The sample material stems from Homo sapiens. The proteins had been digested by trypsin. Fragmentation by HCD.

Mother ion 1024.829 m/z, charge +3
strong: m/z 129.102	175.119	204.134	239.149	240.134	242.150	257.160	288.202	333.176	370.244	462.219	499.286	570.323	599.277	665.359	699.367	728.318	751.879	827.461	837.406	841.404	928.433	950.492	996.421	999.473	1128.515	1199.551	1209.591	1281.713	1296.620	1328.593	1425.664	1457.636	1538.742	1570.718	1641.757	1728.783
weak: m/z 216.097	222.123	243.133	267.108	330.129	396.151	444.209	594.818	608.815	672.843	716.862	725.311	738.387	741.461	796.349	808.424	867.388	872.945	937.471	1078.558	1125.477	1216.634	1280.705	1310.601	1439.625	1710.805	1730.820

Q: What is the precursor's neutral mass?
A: By the relation M = (m/z − 1.00728) × 3, M is 3071.465 Da.

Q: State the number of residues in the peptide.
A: 27 residues.

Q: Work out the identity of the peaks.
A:
204.134  y2 +GK
333.176  y3 +E
462.219  y4 +E
599.277  y5 +H
728.318  y6 +E
841.404  y7 +L
928.433  y8 +S
999.473  y9 +A
1128.515  y10 +E
1199.551  y11 +A
1328.593  y12 +E
1457.636  y13 +E
1570.718  y14 +L
1641.757  y15 +A
1728.783  y16 +S
257.160  b2 +KQ
370.244  b3 +L
499.286  b4 +E
570.323  b5 +A
699.367  b6 +E
827.461  b7 +K
608.815  b10++ +M[+15.9949]EL
672.843  b11++ +Q
751.879  b13++ +SA
808.424  b14++ +L
872.945  b15++ +E
937.471  b16++ +E
129.102  y1-H2O
444.209  y4-H2O
1439.625  y13-H2O
239.149  b2-H2O
240.134  b2-NH3
216.097  internal-QS
242.150  internal-QL
243.133  internal-LE
267.108  internal-EH
330.129  internal-EAE
396.151  internal-EHE

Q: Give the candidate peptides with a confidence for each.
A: KQLEAEKM[+15.9949]ELQSALEEAEASLEHEEGK [99%]

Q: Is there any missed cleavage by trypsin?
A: 2, located after K1 and K7.

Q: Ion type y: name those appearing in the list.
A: y2, y3, y4, y5, y6, y7, y8, y9, y10, y11, y12, y13, y14, y15 and y16.

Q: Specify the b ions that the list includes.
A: b2, b3, b4, b5, b6, b7, b10, b11, b13, b14, b15 and b16.